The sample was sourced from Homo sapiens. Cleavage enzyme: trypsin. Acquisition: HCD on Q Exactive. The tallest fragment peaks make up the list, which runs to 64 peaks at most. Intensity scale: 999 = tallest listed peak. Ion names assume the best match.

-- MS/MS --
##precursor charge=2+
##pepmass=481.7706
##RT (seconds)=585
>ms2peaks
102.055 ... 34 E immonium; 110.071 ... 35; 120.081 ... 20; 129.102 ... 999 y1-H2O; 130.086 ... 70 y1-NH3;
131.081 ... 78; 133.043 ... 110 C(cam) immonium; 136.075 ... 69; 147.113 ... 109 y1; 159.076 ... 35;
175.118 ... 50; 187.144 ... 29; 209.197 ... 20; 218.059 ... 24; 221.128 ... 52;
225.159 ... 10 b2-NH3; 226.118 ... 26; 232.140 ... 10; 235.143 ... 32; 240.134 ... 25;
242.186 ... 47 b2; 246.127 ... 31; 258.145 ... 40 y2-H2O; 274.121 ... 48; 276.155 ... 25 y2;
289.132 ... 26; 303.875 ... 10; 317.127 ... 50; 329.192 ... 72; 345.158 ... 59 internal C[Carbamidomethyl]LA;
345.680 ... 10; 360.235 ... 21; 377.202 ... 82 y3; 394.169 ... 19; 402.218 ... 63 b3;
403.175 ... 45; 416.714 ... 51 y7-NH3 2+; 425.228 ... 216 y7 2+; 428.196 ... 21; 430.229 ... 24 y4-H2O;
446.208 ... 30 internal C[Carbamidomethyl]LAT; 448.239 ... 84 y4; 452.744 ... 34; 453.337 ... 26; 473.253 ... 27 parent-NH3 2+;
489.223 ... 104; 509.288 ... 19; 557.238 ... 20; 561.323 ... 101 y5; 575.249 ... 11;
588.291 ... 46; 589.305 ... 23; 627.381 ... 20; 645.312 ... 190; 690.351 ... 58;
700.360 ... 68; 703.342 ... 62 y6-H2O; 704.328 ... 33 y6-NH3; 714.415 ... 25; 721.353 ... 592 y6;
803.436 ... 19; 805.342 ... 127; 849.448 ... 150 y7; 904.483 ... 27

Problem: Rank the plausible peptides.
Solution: IKC[Carbamidomethyl]LATEK
Estimated confidence: firm
Runners-up: none

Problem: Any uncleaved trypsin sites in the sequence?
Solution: 1 found, after K2.

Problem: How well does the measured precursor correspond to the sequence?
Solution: Calculation gives m/z 481.7706, hence an error of 0.0 ppm.

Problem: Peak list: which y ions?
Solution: y1, y2, y3, y4, y5, y6 and y7.